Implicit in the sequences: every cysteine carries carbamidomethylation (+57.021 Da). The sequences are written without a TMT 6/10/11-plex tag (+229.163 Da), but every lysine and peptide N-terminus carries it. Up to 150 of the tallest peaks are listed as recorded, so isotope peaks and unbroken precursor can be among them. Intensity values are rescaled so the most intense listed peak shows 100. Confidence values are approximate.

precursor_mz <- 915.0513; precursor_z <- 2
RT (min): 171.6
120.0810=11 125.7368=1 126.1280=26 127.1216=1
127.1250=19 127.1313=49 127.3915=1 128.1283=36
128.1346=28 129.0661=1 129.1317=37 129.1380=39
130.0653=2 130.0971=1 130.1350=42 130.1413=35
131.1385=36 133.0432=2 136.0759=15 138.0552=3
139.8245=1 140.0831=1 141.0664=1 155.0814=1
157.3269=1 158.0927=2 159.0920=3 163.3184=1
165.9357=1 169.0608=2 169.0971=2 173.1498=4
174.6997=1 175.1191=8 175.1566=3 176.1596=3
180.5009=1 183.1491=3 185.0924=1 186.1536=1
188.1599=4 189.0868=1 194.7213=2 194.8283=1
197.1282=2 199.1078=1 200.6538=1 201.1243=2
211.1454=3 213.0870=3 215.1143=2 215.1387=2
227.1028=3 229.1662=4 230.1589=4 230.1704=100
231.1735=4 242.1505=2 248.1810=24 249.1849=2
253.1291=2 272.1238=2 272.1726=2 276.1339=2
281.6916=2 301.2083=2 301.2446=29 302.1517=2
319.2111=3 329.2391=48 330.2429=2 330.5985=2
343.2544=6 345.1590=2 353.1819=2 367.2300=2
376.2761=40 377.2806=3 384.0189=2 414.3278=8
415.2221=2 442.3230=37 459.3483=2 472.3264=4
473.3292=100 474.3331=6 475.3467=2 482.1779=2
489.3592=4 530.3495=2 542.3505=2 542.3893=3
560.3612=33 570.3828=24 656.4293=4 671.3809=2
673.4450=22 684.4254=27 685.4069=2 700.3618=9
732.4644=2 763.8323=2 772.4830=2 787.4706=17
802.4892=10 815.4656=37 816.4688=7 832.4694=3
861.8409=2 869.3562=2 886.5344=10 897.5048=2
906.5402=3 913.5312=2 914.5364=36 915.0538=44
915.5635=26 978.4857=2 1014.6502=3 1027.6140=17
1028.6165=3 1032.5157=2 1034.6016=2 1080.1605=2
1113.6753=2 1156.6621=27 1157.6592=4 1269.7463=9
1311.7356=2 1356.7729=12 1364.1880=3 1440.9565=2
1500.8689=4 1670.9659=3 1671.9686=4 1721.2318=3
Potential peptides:
1. VLQNMVLELSPK (prob. 0.99)
PTMs: only the fixed ones; Elemental formula: C77[13C]8H147N17[15N]2O22S; Calculated monoisotopic mass: 1828.0898 Da; Intensity explained: 79%; Cleavages seen: 10 of 11; Protein match: Nesprin-2 (SYNE2, Q8WXH0); Residues: 3136-3147; Species: Homo sapiens; Order taken from the database: V6-L7
Fragment matches: y_2+ at 473.3292; cleaved tag at 230.1704; reporter at 127.1313; b_1+ at 329.2391; prec++ at 915.0538; reporter at 130.1350; y_1+ at 376.2761; reporter at 129.1380; b_2+ at 442.3230; reporter at 129.1317; b_5+ at 815.4656; reporter at 131.1385; reporter at 128.1283; reporter at 130.1413; y_3+ at 560.3612; a_1+ at 301.2446; reporter at 128.1346; b_4+ at 684.4254; b_8+ at 1156.6621; reporter at 126.1280; prec++ 13C at 915.5635; b_3+ at 570.3828; y_4+ at 673.4450; reporter at 127.1250; a_5+ at 787.4706; b_7+ at 1027.6140; b_10+ at 1356.7729; y_5+ at 802.4892; b_9+ at 1269.7463; a_2+ at 414.3278; b_5+ 13C at 816.4688; y_2+ 13C at 474.3331; y_11+ at 1500.8689; a_4+ at 656.4293; b_8+ 13C at 1157.6592; cleaved tag 13C at 231.1735; b_7+ 13C at 1028.6165; prec-NH3++ at 906.5402; a_3+ at 542.3893; y_7+ at 1014.6502; y_1+ 13C at 377.2806; y_3-H2O+ at 542.3505; int LQ at 242.1505; b_1+ 13C at 330.2429; b_6-NH3+ at 897.5048; int LS at 201.1243; int NMV at 345.1590; int SP at 185.0924; reporter at 127.1216

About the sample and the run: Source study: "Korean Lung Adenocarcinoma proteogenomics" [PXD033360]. The sample analysed here came from Homo sapiens. The proteins had been digested by trypsin. Spectra from Q Exactive, fragmentation method HCD.